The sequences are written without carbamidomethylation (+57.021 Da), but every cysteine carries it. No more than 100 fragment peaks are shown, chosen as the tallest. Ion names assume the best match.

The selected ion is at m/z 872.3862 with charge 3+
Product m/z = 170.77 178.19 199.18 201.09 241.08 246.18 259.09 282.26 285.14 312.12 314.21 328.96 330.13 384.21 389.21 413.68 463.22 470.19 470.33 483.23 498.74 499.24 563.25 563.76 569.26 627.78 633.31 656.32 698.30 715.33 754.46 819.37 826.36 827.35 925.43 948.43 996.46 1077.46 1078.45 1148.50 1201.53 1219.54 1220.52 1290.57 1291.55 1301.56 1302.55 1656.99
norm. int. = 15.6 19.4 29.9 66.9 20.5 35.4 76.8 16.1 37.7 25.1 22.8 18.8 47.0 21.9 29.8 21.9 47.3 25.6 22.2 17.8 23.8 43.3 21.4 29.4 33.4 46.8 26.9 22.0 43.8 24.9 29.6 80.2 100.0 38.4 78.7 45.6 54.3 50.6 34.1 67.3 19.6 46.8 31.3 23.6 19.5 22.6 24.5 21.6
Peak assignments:
y2 246.18
y5 633.31
y7 819.37
y8 948.43
y9 1077.46
y10 1148.50
y11 1219.54
y12 1290.57
b4 470.19
b5 569.26
b6 698.30
b7 826.36
b8 925.43
b9 996.46
y11-H2O 1201.53
internal AE 201.09
internal EE-H2O 241.08
internal EE 259.09
internal AEE-H2O 312.12
internal AEE 330.13
Call: NPEEVEQVAEEAAAAEEGEEEEVK
Match confidence: 95%
Modified residues: none | Elemental formula: C107H167N27O49 | Precursor error: -1.5 ppm | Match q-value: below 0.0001 | Taxon: Saccharomyces cerevisiae

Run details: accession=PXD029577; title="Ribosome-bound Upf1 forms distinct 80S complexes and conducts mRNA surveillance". In terms of species, the sample is from Saccharomyces cerevisiae. The study asks when and how the nonsense-mediated mRNA decay factors Upf1, Upf2 and Upf3 associate with ribosomes in yeast. FLAG-tagged wild-type and mutant Upf proteins were immunopurified with their bound ribosomes, and the input and immunopurified ribosome fractions were analysed by mass spectrometry. Biological triplicates of each strain were measured in technical triplicate. Recorded for this sample: method: Orbitrap Fusion Lumos, C-terminal FLAG tag dataset. Enzyme: trypsin.